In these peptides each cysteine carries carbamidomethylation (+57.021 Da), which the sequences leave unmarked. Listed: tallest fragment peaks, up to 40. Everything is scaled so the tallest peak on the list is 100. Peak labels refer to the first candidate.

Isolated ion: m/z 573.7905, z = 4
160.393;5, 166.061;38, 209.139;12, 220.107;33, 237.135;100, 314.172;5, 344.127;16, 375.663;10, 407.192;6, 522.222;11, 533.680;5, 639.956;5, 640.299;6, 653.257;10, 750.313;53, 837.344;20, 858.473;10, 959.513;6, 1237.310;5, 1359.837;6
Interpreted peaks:
  407.192 y3
  522.222 y4
  653.257 y5
  750.313 y6
  375.663 y6^2
  837.344 y7
  237.135 b2
  209.139 a2
  344.127 int PMD
Top candidate: VHPSLKGFIDLTFSPMDMEK
Certainty: very likely, 90%
Modifications: none; Cleavages seen: 6 of 19; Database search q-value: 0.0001; Protein: Putative [LysW]-L-2-aminoadipate/[LysW]-L-glutamate phosphate reductase (argC, A0A060HRX8); Protein positions: 44-63; Organism: Nitrososphaera viennensis; Observed mass: 2291.133 Da; Residues the ladder does not order: V1-H2, P3-F13, M18-K20

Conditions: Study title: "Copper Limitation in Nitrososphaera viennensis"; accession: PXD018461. Material from Nitrososphaera viennensis EN76 was analysed. Conditions of this sample: strain: EN76; material: cells; treatment: copper limitation (TETA chelator); time: 13 days; extract: TRIzol protein extract. For digestion, trypsin was used. Instrument for these spectra: Q Exactive Plus. Fragments with a clear isotope pattern were recalculated as singly charged ions.